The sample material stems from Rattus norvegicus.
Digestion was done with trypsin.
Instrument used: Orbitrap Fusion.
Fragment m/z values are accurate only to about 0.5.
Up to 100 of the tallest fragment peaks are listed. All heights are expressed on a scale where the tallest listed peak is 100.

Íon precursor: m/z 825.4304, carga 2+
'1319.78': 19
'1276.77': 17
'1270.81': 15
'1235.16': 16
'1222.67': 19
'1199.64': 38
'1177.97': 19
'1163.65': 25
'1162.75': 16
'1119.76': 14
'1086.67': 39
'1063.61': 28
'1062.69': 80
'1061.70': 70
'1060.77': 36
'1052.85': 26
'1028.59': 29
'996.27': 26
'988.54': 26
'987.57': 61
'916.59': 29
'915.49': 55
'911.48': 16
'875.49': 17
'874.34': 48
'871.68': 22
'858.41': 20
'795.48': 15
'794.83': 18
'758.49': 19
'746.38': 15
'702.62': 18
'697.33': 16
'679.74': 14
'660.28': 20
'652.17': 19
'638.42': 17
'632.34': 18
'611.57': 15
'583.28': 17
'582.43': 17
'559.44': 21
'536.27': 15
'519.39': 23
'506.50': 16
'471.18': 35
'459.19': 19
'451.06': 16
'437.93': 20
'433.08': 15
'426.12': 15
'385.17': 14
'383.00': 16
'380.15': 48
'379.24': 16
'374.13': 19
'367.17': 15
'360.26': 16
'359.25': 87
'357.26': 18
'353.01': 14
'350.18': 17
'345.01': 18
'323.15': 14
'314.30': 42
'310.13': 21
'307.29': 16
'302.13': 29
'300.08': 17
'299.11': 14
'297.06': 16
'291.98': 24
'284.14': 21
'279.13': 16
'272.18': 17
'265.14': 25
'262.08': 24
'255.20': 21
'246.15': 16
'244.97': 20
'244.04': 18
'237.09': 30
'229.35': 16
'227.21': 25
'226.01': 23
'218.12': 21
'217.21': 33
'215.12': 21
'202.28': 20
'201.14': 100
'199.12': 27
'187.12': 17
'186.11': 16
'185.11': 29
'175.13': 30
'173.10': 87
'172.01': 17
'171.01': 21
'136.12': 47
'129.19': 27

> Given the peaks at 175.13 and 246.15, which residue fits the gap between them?
Observed 71.02, residue mass 71.04, matched to alanine (A).

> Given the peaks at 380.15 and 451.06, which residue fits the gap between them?
Between the peaks lies a gap of 70.91, matching alanine (A), for which the residue mass is 71.04.

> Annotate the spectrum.
359.25 y3, 987.57 y9, 874.34 y8, 380.15 b3, 136.12 imm Y, 1086.67 y10, 1199.64 y11, 175.13 y1, 237.09 a2, 988.54 y9 iso1, 265.14 b2, 437.93 y8(2+), 758.49 b7-18, 632.34 y6, 875.49 y8 iso1, 451.06 b4, 246.15 y2, 360.26 y3 iso1, 536.27 a5, 1270.81 y12, 746.38 y7

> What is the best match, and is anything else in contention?
TYDALVIQNASDIAR
Assignment confidence: 99%

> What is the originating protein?
Unconventional myosin-XVI (Myo16, Q9ERC1), residues 1194 to 1208; it is shared, with other genes numbering 1.